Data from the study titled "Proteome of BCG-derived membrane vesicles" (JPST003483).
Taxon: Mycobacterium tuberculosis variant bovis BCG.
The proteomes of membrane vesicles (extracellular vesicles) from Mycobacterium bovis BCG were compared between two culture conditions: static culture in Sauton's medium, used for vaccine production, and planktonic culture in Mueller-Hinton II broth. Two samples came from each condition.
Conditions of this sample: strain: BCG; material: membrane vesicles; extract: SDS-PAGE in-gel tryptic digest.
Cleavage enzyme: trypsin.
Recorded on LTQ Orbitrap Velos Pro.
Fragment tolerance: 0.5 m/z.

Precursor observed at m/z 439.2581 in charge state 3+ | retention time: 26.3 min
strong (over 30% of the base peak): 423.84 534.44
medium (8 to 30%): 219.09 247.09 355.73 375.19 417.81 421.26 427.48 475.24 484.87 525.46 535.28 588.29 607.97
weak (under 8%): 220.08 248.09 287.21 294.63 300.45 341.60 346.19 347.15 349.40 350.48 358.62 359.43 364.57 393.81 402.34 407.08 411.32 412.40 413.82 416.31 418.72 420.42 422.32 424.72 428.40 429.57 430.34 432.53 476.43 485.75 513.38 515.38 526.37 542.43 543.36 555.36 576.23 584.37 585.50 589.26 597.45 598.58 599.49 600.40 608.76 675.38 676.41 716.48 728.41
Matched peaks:
346.19,y3 +QAK
475.24,y4 +E
588.29,y5 +L
716.48,y6 +Q
607.97,y10²⁺
287.21,b2 +TK[Carbamidomethyl]
513.38,b4 +LL
600.40,b5 +S
728.41,b6 +Q
421.26,b7²⁺ +L
355.73,b6-H2O²⁺
476.43,y4 isotope
589.26,y5 isotope
First choice: TK[Carbamidomethyl]LLSQLEQAK [about even] or [Carbamidomethyl]-TKLLSQLEQAK [about even]
Same sequence; the site is what is uncertain.
Protein: PspA protein (pspA, P9WHP5); Position in protein: 152-162; Precursor neutral mass: 1314.752 Da